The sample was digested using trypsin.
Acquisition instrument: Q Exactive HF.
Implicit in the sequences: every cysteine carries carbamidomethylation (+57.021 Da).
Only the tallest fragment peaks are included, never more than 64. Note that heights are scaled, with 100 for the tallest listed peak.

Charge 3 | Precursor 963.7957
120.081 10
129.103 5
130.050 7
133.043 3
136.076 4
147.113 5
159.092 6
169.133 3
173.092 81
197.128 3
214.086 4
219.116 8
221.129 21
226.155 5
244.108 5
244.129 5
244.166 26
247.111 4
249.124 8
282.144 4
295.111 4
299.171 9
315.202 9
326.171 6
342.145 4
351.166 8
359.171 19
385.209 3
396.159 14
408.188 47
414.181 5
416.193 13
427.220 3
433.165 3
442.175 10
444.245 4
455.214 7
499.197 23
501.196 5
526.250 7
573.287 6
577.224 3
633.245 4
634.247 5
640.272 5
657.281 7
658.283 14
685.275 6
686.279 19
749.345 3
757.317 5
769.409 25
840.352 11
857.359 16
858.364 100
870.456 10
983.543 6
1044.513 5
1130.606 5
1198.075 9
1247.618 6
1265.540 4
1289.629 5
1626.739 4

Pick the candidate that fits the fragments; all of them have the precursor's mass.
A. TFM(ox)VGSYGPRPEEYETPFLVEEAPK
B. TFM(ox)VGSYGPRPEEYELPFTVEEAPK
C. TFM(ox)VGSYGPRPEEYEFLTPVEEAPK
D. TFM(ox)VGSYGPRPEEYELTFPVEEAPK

C

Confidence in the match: 0.99
Peak annotations:
- 147.113: y1
- 244.166: y2
- 315.202: y3
- 444.245: y4
- 573.287: y5
- 769.409: y7
- 385.209: y7^2
- 870.456: y8
- 983.543: y9
- 1130.606: y10
- 1044.513: y18^2
- 1198.075: y21^2
- 1247.618: y22^2
- 249.124: b2
- 396.159: b3
- 129.103: y1-H2O
- 226.155: y2-H2O
- 427.220: y4-NH3
- 221.129: a2
- 244.129: int(VGS)
- 326.171: int(PVE)
- 455.214: int(PVEE)
- 526.250: int(PVEEA)
- 120.081: imm. F
- 136.076: imm. Y